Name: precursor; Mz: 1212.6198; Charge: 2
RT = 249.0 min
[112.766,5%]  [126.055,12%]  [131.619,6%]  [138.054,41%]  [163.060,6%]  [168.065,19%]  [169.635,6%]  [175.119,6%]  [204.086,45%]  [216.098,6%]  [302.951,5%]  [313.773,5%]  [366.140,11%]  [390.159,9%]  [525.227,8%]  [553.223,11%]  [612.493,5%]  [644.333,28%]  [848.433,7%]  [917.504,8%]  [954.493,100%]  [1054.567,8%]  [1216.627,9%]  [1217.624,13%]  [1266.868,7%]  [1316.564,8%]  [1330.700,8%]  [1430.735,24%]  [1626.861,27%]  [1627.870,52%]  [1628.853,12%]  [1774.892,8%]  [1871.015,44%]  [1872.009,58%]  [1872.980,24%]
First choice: SSSQYPFPVTLYVPNVPEGSVR picked at isotope +1
Est. probability: 0.85
PTMs: none | Share of listed intensity explained: 56% | Taxon: Homo sapiens | Order not shown by the fragments: S1-Q4, P6-F7, P8-L11, Y12-V13, P14-V16, P17-V21
Matched peaks:
| m/z | ion |
|---|---|
| 954.493 | y(9) |
| 1872.009 | y(17) 13C |
| 1627.870 | y(15) 13C |
| 1871.015 | y(17) |
| 644.333 | y(6) |
| 1626.861 | y(15) |
| 1217.624 | y(11) 13C |
| 553.223 | b(5) |
| 390.159 | b(4) |
| 1216.627 | y(11) |
| 525.227 | a(5) |
| 175.119 | y(1) |

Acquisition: The sample is from Homo sapiens. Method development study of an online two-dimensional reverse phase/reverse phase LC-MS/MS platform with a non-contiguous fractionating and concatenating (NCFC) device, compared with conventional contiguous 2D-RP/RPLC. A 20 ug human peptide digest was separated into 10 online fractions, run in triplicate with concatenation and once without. Experimental condition: fraction: 05. Protease for the digest: trypsin. Peptides were fragmented with HCD.